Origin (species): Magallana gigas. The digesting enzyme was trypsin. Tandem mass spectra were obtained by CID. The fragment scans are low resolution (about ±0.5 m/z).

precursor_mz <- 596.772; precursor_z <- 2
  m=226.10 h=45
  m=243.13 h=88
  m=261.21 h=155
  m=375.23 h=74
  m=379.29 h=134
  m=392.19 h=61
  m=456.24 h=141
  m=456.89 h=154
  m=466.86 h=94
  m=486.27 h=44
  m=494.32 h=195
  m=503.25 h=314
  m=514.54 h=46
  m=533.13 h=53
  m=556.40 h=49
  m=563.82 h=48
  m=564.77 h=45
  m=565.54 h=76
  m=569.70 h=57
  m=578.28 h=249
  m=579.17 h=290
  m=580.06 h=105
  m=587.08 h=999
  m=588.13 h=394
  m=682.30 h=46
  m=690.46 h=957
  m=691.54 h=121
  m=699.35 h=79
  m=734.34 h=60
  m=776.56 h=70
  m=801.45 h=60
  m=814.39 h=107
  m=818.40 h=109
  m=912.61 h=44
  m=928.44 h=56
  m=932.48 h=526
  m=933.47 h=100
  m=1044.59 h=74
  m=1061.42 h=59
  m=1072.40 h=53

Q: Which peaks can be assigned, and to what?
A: y3 +MTK 379.29; y4 +D 494.32; y6 +PV 690.46; y7 +Q 818.40; y8 +N 932.48; y8 2+ 466.86; y9 +E 1061.42; b2 +ME 261.21; b3 +N 375.23; b4 +Q 503.25; b6 +PV 699.35; b7 +D 814.39; y7-NH3 801.45; y9-NH3 1044.59; b2-H2O 243.13; b4-NH3 486.27; b6-NH3 682.30; b8-NH3 928.44; y6 iso1 691.54; y8 iso1 933.47

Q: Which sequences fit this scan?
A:
1. MENQPVDMTK	99%

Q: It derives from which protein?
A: Annexin (A0A8W8MLT7), residues 158 to 167; the same sequence is also encoded elsewhere (other genes: 2).

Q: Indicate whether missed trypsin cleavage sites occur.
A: Zero.

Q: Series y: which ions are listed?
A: y3, y4, y6, y7, y8 and y9.